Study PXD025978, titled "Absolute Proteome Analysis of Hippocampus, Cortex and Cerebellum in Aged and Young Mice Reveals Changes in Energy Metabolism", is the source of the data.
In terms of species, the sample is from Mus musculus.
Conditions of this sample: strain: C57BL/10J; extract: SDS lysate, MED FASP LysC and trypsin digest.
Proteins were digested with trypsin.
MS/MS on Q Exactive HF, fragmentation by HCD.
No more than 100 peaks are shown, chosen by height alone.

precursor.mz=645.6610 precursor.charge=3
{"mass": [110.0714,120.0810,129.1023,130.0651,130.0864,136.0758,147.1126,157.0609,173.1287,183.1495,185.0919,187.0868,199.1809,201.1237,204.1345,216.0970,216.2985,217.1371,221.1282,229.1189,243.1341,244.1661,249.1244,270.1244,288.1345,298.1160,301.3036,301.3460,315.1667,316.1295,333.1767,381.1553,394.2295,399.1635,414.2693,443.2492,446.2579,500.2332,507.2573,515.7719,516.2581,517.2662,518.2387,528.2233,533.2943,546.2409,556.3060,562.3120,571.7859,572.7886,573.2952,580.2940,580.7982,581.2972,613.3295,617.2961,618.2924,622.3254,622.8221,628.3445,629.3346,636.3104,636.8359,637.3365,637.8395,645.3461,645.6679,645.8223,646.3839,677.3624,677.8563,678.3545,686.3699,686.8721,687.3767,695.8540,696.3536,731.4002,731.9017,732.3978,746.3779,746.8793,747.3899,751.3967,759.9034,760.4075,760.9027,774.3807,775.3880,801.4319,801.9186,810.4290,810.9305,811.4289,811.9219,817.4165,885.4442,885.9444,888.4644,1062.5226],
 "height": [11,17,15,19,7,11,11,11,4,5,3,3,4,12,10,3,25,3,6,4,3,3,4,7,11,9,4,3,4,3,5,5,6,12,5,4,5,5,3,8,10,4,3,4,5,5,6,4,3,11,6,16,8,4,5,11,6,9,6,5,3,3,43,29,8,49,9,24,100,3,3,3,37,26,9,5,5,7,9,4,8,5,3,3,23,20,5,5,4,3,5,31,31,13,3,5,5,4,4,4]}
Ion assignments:
147.1126,y1
394.2295,y7²⁺
515.7719,y9²⁺
580.2940,y10²⁺
636.8359,y11²⁺
686.3699,y12²⁺
759.9034,y13²⁺
810.4290,y14²⁺
316.1295,b2
129.1023,y1-H2O
130.0864,y1-NH3
507.2573,y9-NH3²⁺
571.7859,y10-NH3²⁺
677.3624,y12-H2O²⁺
677.8563,y12-NH3²⁺
751.3967,y13-NH3²⁺
801.9186,y14-NH3²⁺
298.1160,b2-H2O
399.1635,b3-H2O
288.1345,a2
185.0919,int SP
221.1282,int TF-CO
243.1341,int IE
249.1244,int TF
120.0810,immonium F
580.7982,y10²⁺ isotope
581.2972,y10²⁺ 2nd isotope
637.3365,y11²⁺ isotope
637.8395,y11²⁺ 2nd isotope
678.3545,y12-NH3²⁺ isotope
686.8721,y12²⁺ isotope
687.3767,y12²⁺ 2nd isotope
760.4075,y13²⁺ isotope
760.9027,y13²⁺ 2nd isotope
810.9305,y14²⁺ isotope
811.4289,y14²⁺ 2nd isotope
Rank 1: EWTFVIENESPSGRRK, probability 99%
Modified residues: none
Chemical formula: C85H131N25O27
Matched intensity: 45%
Backbone bonds with an ion: 8 of 15
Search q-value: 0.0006
Protein: EH domain-binding protein 1 (Ehbp1, Q69ZW3)
Protein's organism: Mus musculus
Measured neutral mass: 1933.961 Da